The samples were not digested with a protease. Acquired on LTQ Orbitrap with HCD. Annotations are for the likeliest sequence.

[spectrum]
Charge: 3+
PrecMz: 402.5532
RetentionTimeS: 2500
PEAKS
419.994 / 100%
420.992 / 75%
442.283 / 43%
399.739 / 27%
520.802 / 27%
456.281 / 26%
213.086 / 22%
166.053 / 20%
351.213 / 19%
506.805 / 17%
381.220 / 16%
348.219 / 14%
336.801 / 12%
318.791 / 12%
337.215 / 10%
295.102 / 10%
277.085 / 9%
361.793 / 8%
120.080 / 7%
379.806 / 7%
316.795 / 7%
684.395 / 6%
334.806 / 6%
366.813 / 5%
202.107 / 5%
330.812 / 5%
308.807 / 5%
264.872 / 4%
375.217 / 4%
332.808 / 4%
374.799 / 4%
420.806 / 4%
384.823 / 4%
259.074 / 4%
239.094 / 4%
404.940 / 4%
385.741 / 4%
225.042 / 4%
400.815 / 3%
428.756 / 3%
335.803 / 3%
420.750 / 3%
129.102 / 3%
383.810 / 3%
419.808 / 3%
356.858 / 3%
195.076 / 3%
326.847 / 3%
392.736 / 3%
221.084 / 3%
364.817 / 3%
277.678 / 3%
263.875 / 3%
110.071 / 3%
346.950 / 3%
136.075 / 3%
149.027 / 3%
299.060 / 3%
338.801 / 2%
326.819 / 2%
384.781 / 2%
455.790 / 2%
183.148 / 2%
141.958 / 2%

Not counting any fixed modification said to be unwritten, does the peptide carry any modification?
Yes, namely oxidation on M9.

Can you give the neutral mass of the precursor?
It is 1204.638 Da, since (m/z − 1.00728) × 3 gives that value.

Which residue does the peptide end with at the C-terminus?
The residue is methionine (M).

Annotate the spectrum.
| m/z | ion |
|---|---|
| 166.05 | y_1+ |
| 277.68 | b_4++ |
| 351.21 | b_5++ |
| 399.74 | b_6++ |
| 456.28 | b_7++ |
| 520.80 | b_8++ |
| 277.09 | y_2-H2O+ |
| 684.40 | b_5-NH3+ |
| 381.22 | prec-CH4SO+++ |
| 120.08 | immonium F |

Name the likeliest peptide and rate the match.
RRIQFPIEM(ox)
Reliability: almost certain
Other possibilities: none

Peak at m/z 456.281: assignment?
You are looking at b_7++ at m/z 456.281, which corresponds to the first 7 residues (RRIQFPI), charge 2+.

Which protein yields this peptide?
Cytoplasmic FMR1-interacting protein 1 (CYFIP1, Q7L576), residues 634 to 642; it is shared, with other genes numbering 1.